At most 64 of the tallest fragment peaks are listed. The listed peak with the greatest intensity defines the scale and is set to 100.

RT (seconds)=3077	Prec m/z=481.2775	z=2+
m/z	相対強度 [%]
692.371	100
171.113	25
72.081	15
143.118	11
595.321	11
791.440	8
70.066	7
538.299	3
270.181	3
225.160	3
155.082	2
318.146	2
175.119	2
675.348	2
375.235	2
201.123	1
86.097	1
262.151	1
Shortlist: {"AVVPGYISR": "99%"}
Modified residues: none
Calculated monoisotopic mass: 960.5393 Da
Precursor error: +1.2 ppm
Share of listed intensity explained: 99%
Bond coverage: 7 of 8
From protein: Dolichyl-diphosphooligosaccharide--protein glycosyltransferase subunit STT3A (STT3A, P46977)
Assigned peaks: 175.119 is y1 | 262.151 is y2 | 375.235 is y3 | 538.299 is y4 | 595.321 is y5 | 692.371 is y6 | 791.440 is y7 | 171.113 is b2 | 270.181 is b3 | 675.348 is y6-NH3 | 143.118 is a2 | 155.082 is PG internal | 201.123 is IS internal | 318.146 is PGY internal | 70.066 is immonium P | 72.081 is immonium V | 86.097 is immonium L/I

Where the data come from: Sample source (organism): Homo sapiens. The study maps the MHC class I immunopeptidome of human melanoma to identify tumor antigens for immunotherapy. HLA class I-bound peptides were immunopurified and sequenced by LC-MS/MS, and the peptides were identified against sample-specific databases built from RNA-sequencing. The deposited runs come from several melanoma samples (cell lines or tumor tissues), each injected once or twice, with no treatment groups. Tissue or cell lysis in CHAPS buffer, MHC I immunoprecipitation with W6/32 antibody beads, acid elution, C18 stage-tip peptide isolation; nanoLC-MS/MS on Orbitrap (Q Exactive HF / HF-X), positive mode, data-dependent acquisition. Sample details: extract: MHC class I immunoprecipitated peptides. Note that the peptides were measured with no protease digestion.